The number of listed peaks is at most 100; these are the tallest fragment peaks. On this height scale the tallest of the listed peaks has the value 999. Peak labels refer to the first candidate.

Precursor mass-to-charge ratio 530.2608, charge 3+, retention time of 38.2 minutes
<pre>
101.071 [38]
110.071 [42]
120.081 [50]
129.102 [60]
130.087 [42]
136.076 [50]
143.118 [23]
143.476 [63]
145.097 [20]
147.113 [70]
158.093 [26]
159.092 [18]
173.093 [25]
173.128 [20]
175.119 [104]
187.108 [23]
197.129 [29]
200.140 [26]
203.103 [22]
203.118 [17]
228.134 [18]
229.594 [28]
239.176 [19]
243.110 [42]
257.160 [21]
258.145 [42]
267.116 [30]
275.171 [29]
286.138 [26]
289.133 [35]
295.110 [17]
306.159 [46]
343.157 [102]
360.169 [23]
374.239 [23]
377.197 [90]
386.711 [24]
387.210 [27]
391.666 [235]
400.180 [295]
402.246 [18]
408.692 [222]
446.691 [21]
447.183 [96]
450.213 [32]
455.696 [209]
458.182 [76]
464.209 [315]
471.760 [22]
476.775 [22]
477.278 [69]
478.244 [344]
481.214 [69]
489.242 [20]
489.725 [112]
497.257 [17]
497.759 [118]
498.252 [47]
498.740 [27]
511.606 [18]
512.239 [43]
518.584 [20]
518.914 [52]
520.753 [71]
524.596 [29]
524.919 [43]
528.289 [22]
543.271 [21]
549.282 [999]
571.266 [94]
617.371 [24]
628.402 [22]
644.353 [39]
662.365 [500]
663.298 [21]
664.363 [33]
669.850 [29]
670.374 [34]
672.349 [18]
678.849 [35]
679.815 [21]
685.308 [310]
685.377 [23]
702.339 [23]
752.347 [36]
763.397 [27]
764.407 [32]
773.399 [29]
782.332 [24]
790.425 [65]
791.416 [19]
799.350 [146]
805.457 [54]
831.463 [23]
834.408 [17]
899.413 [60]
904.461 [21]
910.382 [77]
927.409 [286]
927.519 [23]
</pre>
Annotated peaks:
m/z 175.119: y(1) +R
m/z 306.159: y(2) +M
m/z 377.197: y(3) +A
m/z 478.244: y(4) +T
m/z 549.282: y(5) +A
m/z 662.365: y(6) +L
m/z 790.425: y(7) +Q
m/z 904.461: y(8) +N
m/z 343.157: b(2) +[Delta:H(2)C(2)]-C[Carbamidomethyl]R
m/z 458.182: b(3) +D
m/z 229.594: b(3)^2
m/z 571.266: b(4) +L
m/z 286.138: b(4)^2
m/z 685.308: b(5) +N
m/z 799.350: b(6) +N
m/z 400.180: b(6)^2
m/z 927.409: b(7) +Q
m/z 464.209: b(7)^2
m/z 520.753: b(8)^2 +L
m/z 158.093: y(1)-17
m/z 289.133: y(2)-17
m/z 360.169: y(3)-17
m/z 644.353: y(6)-18
m/z 773.399: y(7)-17
m/z 386.711: y(7)-18^2
m/z 782.332: b(6)-17
m/z 391.666: b(6)-17^2
m/z 910.382: b(7)-17
m/z 455.696: b(7)-17^2
m/z 512.239: b(8)-17^2
m/z 543.271: a(4)
m/z 899.413: a(7)
m/z 145.097: int(AT-28)
m/z 173.093: int(AT)
m/z 200.140: int(LN-28)
m/z 228.134: int(LN)
m/z 243.110: int(NQ)
m/z 101.071: imm Q
Candidate: [Delta:H(2)C(2)]-C[Carbamidomethyl]RDLNNQLATAMR (probable)
PTMs: an acetaldehyde adduct on the N-terminus and carbamidomethylation on C1
Explained intensity: 68%
Backbone bonds with an ion: 11 of 12
Source protein: Mitotic chromosome and X-chromosome-associated protein mix-1 (mix-1, Q09591)
Organism: Caenorhabditis elegans
Residues whose order the peaks leave open: C1-R2

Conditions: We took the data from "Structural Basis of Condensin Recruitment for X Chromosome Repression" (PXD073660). The sample was obtained from Caenorhabditis elegans. Sample details: treatment: BS3 cross-linking; dose: 0.5 mM BS3; extract: in-gel trypsin digest of cross-linked bands. The peptides result from digestion with trypsin. Acquisition was done on Orbitrap Ascend.